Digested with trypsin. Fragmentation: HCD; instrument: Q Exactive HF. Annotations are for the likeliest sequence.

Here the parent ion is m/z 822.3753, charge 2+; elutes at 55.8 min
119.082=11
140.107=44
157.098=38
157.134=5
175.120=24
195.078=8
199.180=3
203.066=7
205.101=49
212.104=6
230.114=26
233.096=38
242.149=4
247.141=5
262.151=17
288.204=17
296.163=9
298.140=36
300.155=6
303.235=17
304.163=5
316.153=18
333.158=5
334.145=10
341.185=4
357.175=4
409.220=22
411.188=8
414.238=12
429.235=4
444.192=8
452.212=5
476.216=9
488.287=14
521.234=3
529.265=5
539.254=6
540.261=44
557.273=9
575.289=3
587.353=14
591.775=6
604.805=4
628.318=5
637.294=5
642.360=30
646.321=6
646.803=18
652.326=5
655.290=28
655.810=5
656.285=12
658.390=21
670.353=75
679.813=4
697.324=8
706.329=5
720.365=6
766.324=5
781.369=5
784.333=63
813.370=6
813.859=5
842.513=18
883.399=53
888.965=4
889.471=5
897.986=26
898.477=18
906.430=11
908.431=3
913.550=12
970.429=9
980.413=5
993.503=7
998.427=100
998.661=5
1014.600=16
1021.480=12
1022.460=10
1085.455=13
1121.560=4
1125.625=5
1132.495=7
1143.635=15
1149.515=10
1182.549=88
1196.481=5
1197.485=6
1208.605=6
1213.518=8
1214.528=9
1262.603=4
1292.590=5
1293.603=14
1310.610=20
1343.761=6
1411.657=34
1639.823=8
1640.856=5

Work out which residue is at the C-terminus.
Arginine, symbol R.

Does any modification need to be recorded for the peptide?
Yes, modified as follows: propionylation on K5.

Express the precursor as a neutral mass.
The expression (m/z − 1.00728) × 2 evaluates to 1642.736 Da.

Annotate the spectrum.
  175.120 y1
  262.151 y2
  409.220 y3
  540.261 y4
  655.290 y5
  784.333 y6
  883.399 y7
  998.427 y8
  1182.549 y9
  591.775 y9^2+
  1310.610 y10
  655.810 y10^2+
  1411.657 y11
  706.329 y11^2+
  233.096 b2
  334.145 b3
  646.321 b5
  766.324 y6-18
  980.413 y8-18
  1292.590 y10-18
  646.803 y10-18^2+
  697.324 y11-18^2+
  444.192 b4-18
  628.318 b5-18
  205.101 a2
  813.370 prec-18^2+
  813.859 prec-17^2+
  212.104 internal-TQ-18
  230.114 internal-TQ
  300.155 internal-K(prop)D
  414.238 internal-TQK(prop)
  529.265 internal-TQK(prop)D

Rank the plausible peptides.
TMTQK(prop)DVEDMFSR (confidence 90%)

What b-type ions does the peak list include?
b2, b3 and b5.